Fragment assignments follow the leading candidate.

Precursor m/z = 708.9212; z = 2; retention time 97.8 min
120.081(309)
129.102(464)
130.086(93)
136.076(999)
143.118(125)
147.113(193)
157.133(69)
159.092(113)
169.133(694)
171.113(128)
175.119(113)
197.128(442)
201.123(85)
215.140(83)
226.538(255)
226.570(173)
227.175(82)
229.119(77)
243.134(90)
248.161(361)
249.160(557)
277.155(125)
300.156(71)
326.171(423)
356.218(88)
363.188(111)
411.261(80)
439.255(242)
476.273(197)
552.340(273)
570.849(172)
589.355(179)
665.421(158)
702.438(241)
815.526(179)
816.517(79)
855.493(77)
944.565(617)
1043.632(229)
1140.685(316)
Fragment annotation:
* 147.113 = y_1 +K
* 248.161 = y_2 +T
* 363.188 = y_3 +D
* 476.273 = y_4 +I
* 589.355 = y_5 +I
* 702.438 = y_6 +L
* 815.526 = y_7 +I
* 944.565 = y_8 +E
* 1043.632 = y_9 +V
* 1140.685 = y_10 +P
* 570.849 = y_10++
* 277.155 = b_2 +LY
* 129.102 = y_1-H2O
* 130.086 = y_1-NH3
* 249.160 = a_2
* 169.133 = internal PV-CO
* 197.128 = internal PV
* 201.123 = internal VE-CO
* 215.140 = internal EI-CO
* 227.175 = internal IL
* 229.119 = internal VE
* 243.134 = internal EI
* 326.171 = internal PVE
* 356.218 = internal EIL
* 439.255 = internal PVEI
* 552.340 = internal PVEIL
* 665.421 = internal PVEILI
* 136.076 = imm. Y
Best candidate: LYPVEILIIDTK
ID confidence: firm, 99%
Modifications: none; Chemical formula: C68H113N13O19; Calculated monoisotopic mass: 1415.8276 Da; Share of listed intensity explained: 83%; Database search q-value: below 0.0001; Source protein: HD superfamily phosphohydrolase (Ferpe_1463, H9UDD9); Position in protein: 16-27; Taxon: Fervidobacterium pennivorans; Stretches of unproven order: L1-Y2

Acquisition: The sample is from Fervidobacterium pennivorans DSM 9078. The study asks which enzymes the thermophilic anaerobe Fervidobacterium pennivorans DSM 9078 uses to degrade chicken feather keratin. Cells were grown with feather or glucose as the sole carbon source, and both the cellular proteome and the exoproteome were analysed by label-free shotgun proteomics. Experimental condition: strain: DSM 9078; genome: CP003260. For digestion, trypsin was used. Data were collected on Orbitrap Exploris 480.